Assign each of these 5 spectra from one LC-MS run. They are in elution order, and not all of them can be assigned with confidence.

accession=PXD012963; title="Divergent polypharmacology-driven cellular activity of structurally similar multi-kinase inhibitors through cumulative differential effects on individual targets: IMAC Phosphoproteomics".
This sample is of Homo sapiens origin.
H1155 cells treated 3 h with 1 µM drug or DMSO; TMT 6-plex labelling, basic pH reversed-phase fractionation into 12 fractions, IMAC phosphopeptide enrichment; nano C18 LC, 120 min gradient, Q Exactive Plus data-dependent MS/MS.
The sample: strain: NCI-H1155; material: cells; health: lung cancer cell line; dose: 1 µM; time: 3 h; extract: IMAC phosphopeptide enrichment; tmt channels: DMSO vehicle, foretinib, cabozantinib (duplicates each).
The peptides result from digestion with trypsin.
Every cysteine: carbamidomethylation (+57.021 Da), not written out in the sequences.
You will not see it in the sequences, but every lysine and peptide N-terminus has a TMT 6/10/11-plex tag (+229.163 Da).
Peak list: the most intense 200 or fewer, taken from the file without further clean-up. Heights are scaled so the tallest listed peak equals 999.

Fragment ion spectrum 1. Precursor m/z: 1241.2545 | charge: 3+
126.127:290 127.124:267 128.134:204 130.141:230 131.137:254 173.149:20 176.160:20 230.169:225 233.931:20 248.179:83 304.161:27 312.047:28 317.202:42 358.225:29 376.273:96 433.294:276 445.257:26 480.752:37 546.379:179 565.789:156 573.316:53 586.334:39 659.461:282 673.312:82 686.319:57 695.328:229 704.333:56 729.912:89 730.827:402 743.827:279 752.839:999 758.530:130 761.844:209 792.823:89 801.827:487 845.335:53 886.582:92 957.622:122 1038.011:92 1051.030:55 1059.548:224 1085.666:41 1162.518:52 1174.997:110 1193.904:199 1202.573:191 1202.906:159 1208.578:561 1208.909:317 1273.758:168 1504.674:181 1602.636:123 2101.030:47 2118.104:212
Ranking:
  SQQSSGRTS[+79.9663]GSDDPGICSNTDSTQAQVLLGK selected as M+2 (0.55)
  SQQSSGRT[+79.9663]SGSDDPGICSNTDSTQAQVLLGK selected as M+2 (0.20)
  SQQSSGRTSGS[+79.9663]DDPGICSNTDSTQAQVLLGK selected as M+2 (0.10)
  SQQS[+79.9663]SGRTSGSDDPGICSNTDSTQAQVLLGK selected as M+2 (0.10)
Localization is not certain.
Peak assignments, assuming the first: {"126.13": "reporter ion", "127.12": "reporter ion", "128.13": "reporter ion", "130.14": "reporter ion", "131.14": "reporter ion", "230.17": "whole tag", "317.20": "b1", "376.27": "y1", "433.29": "y2", "445.26": "b2", "480.75": "b7++", "546.38": "y3", "565.79": "b9-H3PO4++", "573.32": "b3", "659.46": "y4", "695.33": "b12-H3PO4++", "752.84": "b13-H3PO4++", "758.53": "y5", "792.82": "b13-H2O++", "801.83": "b13++", "886.58": "y6", "957.62": "y7", "1051.03": "y18-NH3++", "1059.55": "y18++", "1175.00": "b21-H3PO4++", "1273.76": "y10", "1504.67": "b13-H3PO4", "1602.64": "b13", "2118.10": "y18"}

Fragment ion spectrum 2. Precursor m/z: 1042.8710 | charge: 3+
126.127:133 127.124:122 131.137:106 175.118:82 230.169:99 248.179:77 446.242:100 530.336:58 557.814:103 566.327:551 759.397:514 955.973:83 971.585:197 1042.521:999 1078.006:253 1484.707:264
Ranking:
  TDKGRDPSSDTYEEDSELLLQIR selected as M+1 (0.90)
Calculated monoisotopic mass: 3124.5930 Da
Intensity explained: 63%
Backbone bonds with an ion: 6 of 22
Peak assignments: {"126.13": "reporter ion", "127.12": "reporter ion", "131.14": "reporter ion", "175.12": "y1", "230.17": "whole tag", "446.24": "b2", "557.81": "b6-NH3++", "566.33": "b6++", "759.40": "b10++", "955.97": "b13++", "971.59": "y8", "1078.01": "b15++"}

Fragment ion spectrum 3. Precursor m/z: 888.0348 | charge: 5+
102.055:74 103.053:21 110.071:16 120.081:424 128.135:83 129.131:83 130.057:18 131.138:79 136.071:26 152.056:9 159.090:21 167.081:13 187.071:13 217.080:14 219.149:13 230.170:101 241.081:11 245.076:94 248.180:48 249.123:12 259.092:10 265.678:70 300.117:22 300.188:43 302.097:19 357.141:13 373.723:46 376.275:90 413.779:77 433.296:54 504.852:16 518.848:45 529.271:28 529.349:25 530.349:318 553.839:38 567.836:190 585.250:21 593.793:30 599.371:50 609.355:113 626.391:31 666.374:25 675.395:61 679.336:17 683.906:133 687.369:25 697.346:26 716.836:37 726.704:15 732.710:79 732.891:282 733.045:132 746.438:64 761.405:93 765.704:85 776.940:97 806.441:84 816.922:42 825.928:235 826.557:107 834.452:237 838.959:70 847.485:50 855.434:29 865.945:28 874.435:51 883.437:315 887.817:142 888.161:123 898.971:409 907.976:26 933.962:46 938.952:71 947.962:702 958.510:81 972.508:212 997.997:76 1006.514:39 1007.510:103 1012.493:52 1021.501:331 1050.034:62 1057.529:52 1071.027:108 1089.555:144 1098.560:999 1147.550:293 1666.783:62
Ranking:
  VKAS[+79.9663]PITNDGEDEFVPSDGLDKDEYTFS[+79.9663]PGK selected as M+2 (0.99)
Calculated monoisotopic mass: 4433.1416 Da
Intensity explained: 82%
Backbone bonds with an ion: 14 of 30
Peak assignments: {"102.06": "imm E", "120.08": "imm F", "128.14": "reporter ion", "129.13": "reporter ion", "131.14": "reporter ion", "187.07": "internal GE", "217.08": "internal ED-CO", "230.17": "whole tag", "245.08": "internal ED", "249.12": "internal TF", "265.68": "y3++", "300.12": "internal PSD", "300.19": "y4-H3PO4++", "302.10": "internal DGE", "357.14": "internal PSDG", "373.72": "y5-H3PO4++", "376.28": "y1", "413.78": "b4-H3PO4++", "433.30": "y2", "518.85": "b6-H3PO4++", "530.35": "y3", "567.84": "b6++", "585.25": "internal PSDGLD", "599.37": "y4-H3PO4", "609.36": "b7-H2O++", "626.39": "b8-H3PO4++", "666.37": "b8-H2O++", "679.34": "y4-H2O", "683.91": "b9-H3PO4++", "697.35": "y4", "732.89": "b9++", "746.44": "y5-H3PO4", "761.41": "b10++", "776.94": "b11-H3PO4++", "806.44": "y10-H3PO4++", "816.92": "b11-H2O++", "825.93": "b11++", "826.56": "b4-H3PO4", "834.45": "b12-H3PO4++", "847.49": "y6-H3PO4", "855.43": "y10++", "874.44": "b12-H2O++", "883.44": "b12++", "898.97": "b13-H3PO4++", "938.95": "b13-H2O++", "947.96": "b13++", "972.51": "b14-H3PO4++", "998.00": "y13++", "1006.51": "y14-H3PO4++", "1012.49": "b14-H2O++", "1021.50": "b14++", "1050.03": "y15-H3PO4++", "1071.03": "b15++", "1098.56": "y16-H3PO4++", "1147.55": "y16++"}

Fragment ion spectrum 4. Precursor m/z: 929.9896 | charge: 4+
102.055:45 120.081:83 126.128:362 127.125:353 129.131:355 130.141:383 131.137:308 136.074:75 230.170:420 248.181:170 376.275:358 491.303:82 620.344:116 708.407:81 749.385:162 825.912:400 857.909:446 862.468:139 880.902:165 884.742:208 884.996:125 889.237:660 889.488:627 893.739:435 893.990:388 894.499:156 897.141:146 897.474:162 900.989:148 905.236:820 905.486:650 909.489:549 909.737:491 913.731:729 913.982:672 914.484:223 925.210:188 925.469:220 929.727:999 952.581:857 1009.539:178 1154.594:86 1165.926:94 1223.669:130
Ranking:
  GFTECEM[+15.9949]TKSS[+79.9663]PLKITLFLEEDK selected as M+1 (0.40)
  GFT[+79.9663]ECEM[+15.9949]TKSSPLKITLFLEEDK selected as M+1 (0.35)
  GFTECEM[+15.9949]TKS[+79.9663]SPLKITLFLEEDK selected as M+1 (0.05)
Localization is not certain.
Peak assignments, assuming the first: {"102.06": "imm E", "120.08": "imm F", "126.13": "reporter ion", "127.13": "reporter ion", "129.13": "reporter ion", "130.14": "reporter ion", "131.14": "reporter ion", "230.17": "whole tag", "376.28": "y1", "491.30": "y2", "620.34": "y3", "749.39": "y4", "857.91": "b11-H3PO4++", "862.47": "y5", "952.58": "y12++", "1009.54": "y6", "1223.67": "y8"}

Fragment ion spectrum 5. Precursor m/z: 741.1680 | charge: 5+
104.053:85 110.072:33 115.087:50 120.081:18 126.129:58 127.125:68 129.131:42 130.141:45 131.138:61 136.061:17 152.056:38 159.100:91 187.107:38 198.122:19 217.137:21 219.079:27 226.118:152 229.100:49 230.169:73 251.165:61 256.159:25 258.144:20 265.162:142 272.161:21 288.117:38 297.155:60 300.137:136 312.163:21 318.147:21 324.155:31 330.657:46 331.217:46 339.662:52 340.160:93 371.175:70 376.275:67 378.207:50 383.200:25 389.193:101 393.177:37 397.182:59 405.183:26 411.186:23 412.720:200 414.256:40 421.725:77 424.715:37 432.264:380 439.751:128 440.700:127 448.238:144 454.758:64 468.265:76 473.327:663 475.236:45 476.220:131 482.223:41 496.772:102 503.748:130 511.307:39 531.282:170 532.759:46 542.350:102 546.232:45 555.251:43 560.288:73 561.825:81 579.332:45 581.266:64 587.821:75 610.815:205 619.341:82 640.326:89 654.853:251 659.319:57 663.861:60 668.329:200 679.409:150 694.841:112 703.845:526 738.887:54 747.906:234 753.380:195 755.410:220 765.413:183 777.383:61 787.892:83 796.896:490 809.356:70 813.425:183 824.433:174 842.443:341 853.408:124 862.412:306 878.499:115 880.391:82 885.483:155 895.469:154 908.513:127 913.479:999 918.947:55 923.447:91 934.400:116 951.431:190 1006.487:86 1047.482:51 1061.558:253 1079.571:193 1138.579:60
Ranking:
  TTPPESAPQN[+0.9840]GPSPMAALMSVADTLGTAHS[+79.9663]PK selected as M+1 (0.55)
  TTPPESAPQNGPSPMAALMSVADTLGTAHS[+79.9663]PK selected as M+2 (0.35)
A deamidated peptide is hard to tell from a heavier isotope of the unmodified one.
Peak assignments, assuming the first: {"104.05": "imm M", "110.07": "imm H", "126.13": "reporter ion", "127.13": "reporter ion", "129.13": "reporter ion", "130.14": "reporter ion", "131.14": "reporter ion", "187.11": "internal SV", "198.12": "internal PQ-CO", "219.08": "internal MS", "226.12": "internal PQ", "229.10": "internal PM", "230.17": "whole tag", "258.14": "internal SVA", "272.16": "internal TLG", "288.12": "internal ESA", "297.16": "internal APQ", "300.14": "internal PMA", "318.15": "internal MSV", "324.16": "internal PPE", "331.22": "b1", "371.18": "internal PMAA", "376.28": "y1", "389.19": "y4++", "411.19": "internal PPES", "414.26": "b2-H2O", "424.72": "y5++", "432.26": "b2", "454.76": "y7-H3PO4++", "473.33": "y2", "475.24": "y6++", "482.22": "internal PPESA", "503.75": "y7++", "511.31": "b3-H2O", "542.35": "y3-H3PO4", "560.29": "y8++", "561.83": "y9-H3PO4++", "610.82": "y9++", "619.34": "y10-H3PO4++", "640.33": "y3", "654.85": "y11-H3PO4++", "659.32": "y10-H2O++", "668.33": "y10++", "679.41": "y4-H3PO4", "694.84": "y11-H2O++", "703.85": "y11++", "747.91": "y13-H3PO4++", "753.38": "y12++", "755.41": "b5", "777.38": "y4", "787.89": "y13-H2O++", "796.90": "y13++", "813.43": "y14-H3PO4++", "824.43": "b6-H2O", "842.44": "b6", "853.41": "y14-H2O++", "862.41": "y14++", "885.48": "a7", "895.47": "b7-H2O", "908.51": "y7-H3PO4", "913.48": "b7", "918.95": "y15++", "1006.49": "y7", "1138.58": "b9"}